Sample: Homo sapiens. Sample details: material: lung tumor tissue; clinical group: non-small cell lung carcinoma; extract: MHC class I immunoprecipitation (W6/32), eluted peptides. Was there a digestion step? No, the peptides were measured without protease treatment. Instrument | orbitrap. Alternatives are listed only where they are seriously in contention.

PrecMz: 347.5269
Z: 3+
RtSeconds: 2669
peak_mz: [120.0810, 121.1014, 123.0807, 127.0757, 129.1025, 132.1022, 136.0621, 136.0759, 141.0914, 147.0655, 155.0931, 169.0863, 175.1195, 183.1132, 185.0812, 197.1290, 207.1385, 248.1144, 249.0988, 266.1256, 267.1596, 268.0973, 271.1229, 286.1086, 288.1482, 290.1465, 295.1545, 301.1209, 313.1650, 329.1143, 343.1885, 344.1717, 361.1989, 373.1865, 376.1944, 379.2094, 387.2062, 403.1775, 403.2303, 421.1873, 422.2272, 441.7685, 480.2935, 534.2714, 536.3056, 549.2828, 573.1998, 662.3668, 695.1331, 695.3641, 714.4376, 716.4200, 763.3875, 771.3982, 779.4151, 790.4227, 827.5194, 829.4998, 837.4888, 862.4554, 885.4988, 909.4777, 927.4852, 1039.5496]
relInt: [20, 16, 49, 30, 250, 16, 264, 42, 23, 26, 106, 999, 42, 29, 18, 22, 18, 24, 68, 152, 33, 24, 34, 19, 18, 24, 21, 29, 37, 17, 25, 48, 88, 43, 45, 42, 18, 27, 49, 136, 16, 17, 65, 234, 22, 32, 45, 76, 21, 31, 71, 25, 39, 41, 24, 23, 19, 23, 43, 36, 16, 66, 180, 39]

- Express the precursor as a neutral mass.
  The m/z less the proton mass (1.00728), all multiplied by 3, is 1039.559 Da.

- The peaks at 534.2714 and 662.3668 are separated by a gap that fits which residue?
  The gap equals 128.0954 and corresponds to lysine (K), which has a residue mass of 128.0950.

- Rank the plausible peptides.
  HQLKMRDI (confidence 0.99)

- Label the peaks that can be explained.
  132.10: y1+ | 248.11: b2-H2O+ | 249.10: b2-NH3+ | 266.13: b2+ | 361.20: b3-H2O+ | 379.21: b3+ | 403.23: y3+ | 534.27: y4+ | 662.37: y5+ | 885.50: y7-H2O+ | 909.48: b7+